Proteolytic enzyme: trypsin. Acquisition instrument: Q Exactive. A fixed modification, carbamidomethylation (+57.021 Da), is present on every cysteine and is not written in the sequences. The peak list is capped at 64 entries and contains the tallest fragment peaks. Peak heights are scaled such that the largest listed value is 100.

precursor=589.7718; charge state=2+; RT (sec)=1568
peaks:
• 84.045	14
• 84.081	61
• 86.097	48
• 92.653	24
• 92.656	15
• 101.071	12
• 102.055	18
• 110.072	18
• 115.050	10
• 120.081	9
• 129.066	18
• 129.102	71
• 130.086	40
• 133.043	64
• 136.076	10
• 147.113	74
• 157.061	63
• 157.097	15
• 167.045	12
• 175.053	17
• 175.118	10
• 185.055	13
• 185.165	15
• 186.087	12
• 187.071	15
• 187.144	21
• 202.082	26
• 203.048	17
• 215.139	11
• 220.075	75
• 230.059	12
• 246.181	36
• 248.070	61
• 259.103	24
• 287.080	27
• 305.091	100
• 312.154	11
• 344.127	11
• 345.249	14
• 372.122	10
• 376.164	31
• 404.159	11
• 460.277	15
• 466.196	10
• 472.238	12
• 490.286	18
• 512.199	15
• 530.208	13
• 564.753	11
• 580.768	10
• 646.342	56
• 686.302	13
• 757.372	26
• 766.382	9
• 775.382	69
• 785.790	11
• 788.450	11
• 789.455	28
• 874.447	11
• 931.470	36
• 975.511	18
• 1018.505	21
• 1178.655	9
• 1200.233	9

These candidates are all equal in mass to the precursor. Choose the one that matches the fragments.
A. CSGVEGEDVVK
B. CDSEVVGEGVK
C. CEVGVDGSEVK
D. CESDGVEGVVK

A, peptide CSGVEGEDVVK. Matched fragment ions of the b and y series: 12 for A, 3 for B, 3 for C and 4 for D.

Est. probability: 99%
Peak identities: 84.045 (imm. E-H2O); 84.081 (imm. K-NH3); 102.055 (imm. E); 129.102 (y1-H2O); 130.086 (y1-NH3); 133.043 (a1); 147.113 (y1); 157.097 (internal GV); 187.071 (internal EG); 220.075 (a2); 230.059 (b2-H2O); 246.181 (y2); 248.070 (b2); 287.080 (b3-H2O); 305.091 (b3); 345.249 (y3); 376.164 (a4); 404.159 (b4); 460.277 (y4); 580.768 (precursor-H2O 2+); 646.342 (y6); 757.372 (y7-H2O); 775.382 (y7); 874.447 (y8); 931.470 (y9); 1018.505 (y10)